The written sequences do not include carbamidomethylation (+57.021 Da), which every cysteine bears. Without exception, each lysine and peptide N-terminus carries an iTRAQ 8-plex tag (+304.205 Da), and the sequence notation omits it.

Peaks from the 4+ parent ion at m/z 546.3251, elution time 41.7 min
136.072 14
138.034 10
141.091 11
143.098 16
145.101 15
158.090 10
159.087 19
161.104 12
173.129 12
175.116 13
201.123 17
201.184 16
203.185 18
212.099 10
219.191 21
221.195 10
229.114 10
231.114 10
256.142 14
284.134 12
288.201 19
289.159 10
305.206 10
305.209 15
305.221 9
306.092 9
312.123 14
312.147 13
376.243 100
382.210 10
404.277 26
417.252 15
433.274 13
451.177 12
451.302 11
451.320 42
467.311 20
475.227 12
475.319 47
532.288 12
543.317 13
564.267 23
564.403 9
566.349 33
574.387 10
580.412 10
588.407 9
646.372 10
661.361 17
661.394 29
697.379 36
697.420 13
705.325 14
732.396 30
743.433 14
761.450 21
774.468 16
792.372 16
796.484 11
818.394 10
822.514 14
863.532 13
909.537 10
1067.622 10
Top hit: AVQTGLGTAAVIVMDK - 90%
Modifications: only the fixed ones | Precursor mass error: +2.8 ppm | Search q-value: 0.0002 | Observed mass: 2181.271 Da | Order not shown by the fragments: Q3-G5, L6-V11, I12-V13
Fragment assignments:
ion	m/z
b1	376.243
b2	475.319
y1	451.320
y3	697.379
y2	566.349
b5	761.450
b5-18	743.433
y10-17^2+	646.372
y5	909.537

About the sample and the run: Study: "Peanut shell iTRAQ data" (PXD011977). In terms of species, the sample is from Arachis hypogaea. Experimental condition: run type: fraction series; material: shell; extract: high-pH reversed-phase peptide fraction; itraq channels: mixed treatment conditions. Protease used: trypsin. The mass spectrometer was TripleTOF 5600.